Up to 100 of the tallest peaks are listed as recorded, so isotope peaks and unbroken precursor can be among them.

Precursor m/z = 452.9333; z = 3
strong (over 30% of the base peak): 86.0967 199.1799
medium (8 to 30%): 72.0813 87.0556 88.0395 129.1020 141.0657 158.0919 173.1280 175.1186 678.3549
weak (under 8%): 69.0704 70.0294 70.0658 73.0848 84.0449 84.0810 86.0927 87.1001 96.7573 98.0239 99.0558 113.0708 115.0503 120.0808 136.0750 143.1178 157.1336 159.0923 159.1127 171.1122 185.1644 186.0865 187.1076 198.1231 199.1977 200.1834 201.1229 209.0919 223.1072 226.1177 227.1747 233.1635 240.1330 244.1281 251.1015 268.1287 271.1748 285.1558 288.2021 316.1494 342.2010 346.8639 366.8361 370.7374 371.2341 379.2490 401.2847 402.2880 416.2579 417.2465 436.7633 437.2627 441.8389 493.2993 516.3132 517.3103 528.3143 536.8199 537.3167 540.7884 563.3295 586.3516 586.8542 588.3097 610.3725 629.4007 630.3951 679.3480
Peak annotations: 175.1186 y1; 288.2021 y2; 401.2847 y3; 516.3132 y4; 629.4007 y5; 379.2490 y6^2+; 436.7633 y7^2+; 493.2993 y8^2+; 536.8199 y9^2+; 586.3516 y10^2+; 186.0865 b2; 285.1558 b3; 271.1748 y2-NH3; 370.7374 y6-NH3^2+; 268.1287 b3-NH3; 87.0556 a1; 158.0919 a2; 143.1178 int AV-CO; 159.1127 int VS-CO; 171.1122 int AV; 173.1280 int SL-CO; 187.1076 int VS; 199.1799 int LL-CO; 201.1229 int SL; 227.1747 int LL; 244.1281 int DK; 316.1494 int SLD; 342.2010 int LDL; 72.0813 immonium V; 84.0810 immonium K-NH3; 86.0967 immonium L/I; 88.0395 immonium D; 73.0848 immonium V 13C; 87.1001 immonium L/I 13C; 200.1834 int LL-CO 13C; 402.2880 y3 13C; 437.2627 y7^2+ 13C; 537.3167 y9^2+ 13C; 586.8542 y10^2+ 13C
Proposed peptides: {"NAVSLDKLDLLR": "99%"}
Mass error: +0.6 ppm; Matched intensity: 75%; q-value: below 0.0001; Protein match: MAM domain-containing protein (TRIADDRAFT_64188, B3S5U0); Order not shown by the fragments: N1-A2

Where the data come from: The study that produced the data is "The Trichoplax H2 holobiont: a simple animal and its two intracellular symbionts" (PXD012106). The sample was taken from Trichoplax sp. H2. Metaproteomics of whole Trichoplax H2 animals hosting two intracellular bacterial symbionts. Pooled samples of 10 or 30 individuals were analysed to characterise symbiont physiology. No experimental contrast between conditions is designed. Enzyme used for proteolysis: trypsin. Instrument: Q Exactive; fragmentation: HCD.